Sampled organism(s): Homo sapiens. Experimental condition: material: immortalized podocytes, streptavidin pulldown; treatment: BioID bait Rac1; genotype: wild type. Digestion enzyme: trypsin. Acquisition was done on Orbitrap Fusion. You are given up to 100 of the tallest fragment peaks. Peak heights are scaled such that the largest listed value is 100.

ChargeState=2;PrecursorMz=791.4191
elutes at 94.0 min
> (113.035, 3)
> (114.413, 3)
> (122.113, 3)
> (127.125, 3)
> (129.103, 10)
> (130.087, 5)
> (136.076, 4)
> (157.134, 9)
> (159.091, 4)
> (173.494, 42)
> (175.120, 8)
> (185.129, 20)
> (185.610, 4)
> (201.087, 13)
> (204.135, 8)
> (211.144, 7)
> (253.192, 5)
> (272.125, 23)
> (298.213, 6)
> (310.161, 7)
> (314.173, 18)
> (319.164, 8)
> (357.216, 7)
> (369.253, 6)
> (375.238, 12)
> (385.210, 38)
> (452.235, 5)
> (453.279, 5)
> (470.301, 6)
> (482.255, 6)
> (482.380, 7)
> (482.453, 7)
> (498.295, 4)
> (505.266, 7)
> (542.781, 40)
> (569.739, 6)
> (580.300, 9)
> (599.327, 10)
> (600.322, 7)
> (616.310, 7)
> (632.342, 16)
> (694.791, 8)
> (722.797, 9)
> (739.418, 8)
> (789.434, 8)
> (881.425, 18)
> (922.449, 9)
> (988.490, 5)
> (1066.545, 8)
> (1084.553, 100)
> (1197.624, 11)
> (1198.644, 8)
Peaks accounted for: y2 +GK = 204.135; y3 +D = 319.164; y5 +SV = 505.266; y8 +PK[Biotin]Q = 1084.553; y8^2 = 542.781; y9 +L = 1197.624; y9^2 = 599.327; b2 +LA = 185.129; b3 +E = 314.173; b4 +A = 385.210; b5 +L = 498.295; b10^2 = 632.342; y1-H2O = 129.103; y1-NH3 = 130.087; y8-H2O = 1066.545; a2 = 157.134; a4 = 357.216; a5 = 470.301; int(AE) = 201.087; int(LP) = 211.144; int(AEA) = 272.125; int(PK[Biotin]) = 452.235; int(PK[Biotin]QSVD) = 881.425
Best candidate: LAEALPK[Biotin]QSVDGK, probability 90%
Mods: biotinylation on K7; Chemical formula: C69H116N18O22S; Calculated mass: 1580.8232 Da; Intensity explained: 64%; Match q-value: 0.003; From protein: Transcription factor BTF3 (BTF3, P20290); Protein positions: 165-177; Organism: Homo sapiens; Order taken from the database: L1-A2, P6-Q8, S9-V10, G12-K13